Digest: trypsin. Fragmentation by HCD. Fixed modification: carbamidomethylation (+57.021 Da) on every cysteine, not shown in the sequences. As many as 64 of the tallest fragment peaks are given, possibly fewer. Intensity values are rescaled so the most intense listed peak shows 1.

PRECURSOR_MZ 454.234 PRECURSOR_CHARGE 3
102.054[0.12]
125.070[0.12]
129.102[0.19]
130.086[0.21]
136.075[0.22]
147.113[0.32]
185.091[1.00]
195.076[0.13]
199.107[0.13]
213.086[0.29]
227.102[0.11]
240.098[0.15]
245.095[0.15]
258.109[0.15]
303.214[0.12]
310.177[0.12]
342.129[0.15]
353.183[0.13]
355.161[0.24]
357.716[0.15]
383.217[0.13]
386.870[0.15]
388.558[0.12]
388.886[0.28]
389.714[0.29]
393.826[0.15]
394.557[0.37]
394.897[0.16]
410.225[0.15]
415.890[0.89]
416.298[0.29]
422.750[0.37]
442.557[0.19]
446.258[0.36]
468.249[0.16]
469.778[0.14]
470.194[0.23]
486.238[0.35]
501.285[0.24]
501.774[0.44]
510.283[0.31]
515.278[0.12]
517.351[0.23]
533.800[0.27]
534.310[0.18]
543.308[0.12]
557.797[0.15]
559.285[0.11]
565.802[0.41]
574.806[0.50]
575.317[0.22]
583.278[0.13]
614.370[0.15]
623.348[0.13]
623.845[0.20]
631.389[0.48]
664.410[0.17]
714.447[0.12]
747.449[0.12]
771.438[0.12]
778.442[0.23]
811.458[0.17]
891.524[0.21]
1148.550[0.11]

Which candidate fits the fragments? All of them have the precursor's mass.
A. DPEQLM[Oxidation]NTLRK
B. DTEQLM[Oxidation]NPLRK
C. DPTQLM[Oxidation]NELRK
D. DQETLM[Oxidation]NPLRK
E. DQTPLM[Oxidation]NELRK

The answer is A, DPEQLM[Oxidation]NTLRK. Compare the matched b and y ions: 13 for A, 3 for B, 5 for C, 3 for D and 3 for E.

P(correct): 0.99
Fragment annotation: 147.113 -> y1, 303.214 -> y2, 416.298 -> y3, 517.351 -> y4, 631.389 -> y5, 389.714 -> y6²⁺, 446.258 -> y7²⁺, 510.283 -> y8²⁺, 574.806 -> y9²⁺, 415.890 -> y10³⁺, 213.086 -> b2, 342.129 -> b3, 470.194 -> b4, 583.278 -> b5, 129.102 -> y1-H2O, 130.086 -> y1-NH3, 614.370 -> y5-NH3, 357.716 -> y6-CH4SO²⁺, 501.285 -> y8-H2O²⁺, 501.774 -> y8-NH3²⁺, 565.802 -> y9-H2O²⁺, 195.076 -> b2-H2O, 185.091 -> a2, 199.107 -> int. PE-CO, 227.102 -> int. PE, 240.098 -> int. EQ-H2O, 258.109 -> int. EQ, 355.161 -> int. PEQ, 102.054 -> E immonium